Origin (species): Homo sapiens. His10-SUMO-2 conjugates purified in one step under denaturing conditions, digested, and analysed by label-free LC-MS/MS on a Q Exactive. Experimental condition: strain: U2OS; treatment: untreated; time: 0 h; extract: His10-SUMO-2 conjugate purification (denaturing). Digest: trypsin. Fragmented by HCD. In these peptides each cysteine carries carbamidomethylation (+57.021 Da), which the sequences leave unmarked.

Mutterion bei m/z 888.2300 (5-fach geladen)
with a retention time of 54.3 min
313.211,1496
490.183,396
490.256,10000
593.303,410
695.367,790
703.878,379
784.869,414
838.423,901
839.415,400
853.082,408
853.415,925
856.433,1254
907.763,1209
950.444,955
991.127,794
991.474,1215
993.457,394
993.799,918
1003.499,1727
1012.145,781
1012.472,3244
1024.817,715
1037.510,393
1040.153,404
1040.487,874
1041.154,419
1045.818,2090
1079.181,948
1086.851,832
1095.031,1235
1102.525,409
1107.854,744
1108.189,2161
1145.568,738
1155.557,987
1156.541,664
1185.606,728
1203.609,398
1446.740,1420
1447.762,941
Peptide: FQHVGTSVFLSVTGEQYGSPIRGQHEVHGM(ox)PSANTHNTWK
Confidence: 60%
Neutral mass: 4436.114 Da
Interpreted peaks: 1155.56 -> y10 | 853.08 -> y23^3+ | 1012.15 -> y27^3+ | 1045.82 -> y28^3+ | 1107.85 -> y30^3+ | 1145.57 -> y31^3+ | 856.43 -> b8 | 1003.50 -> b9 | 1203.61 -> b11 | 1040.49 -> y9-H2O | 838.42 -> b8-H2O | 839.42 -> b8-NH3 | 1185.61 -> b11-H2O | 593.30 -> b11-H2O^2+ | 853.42 -> y23^3+ isotope | 1108.19 -> y30^3+ isotope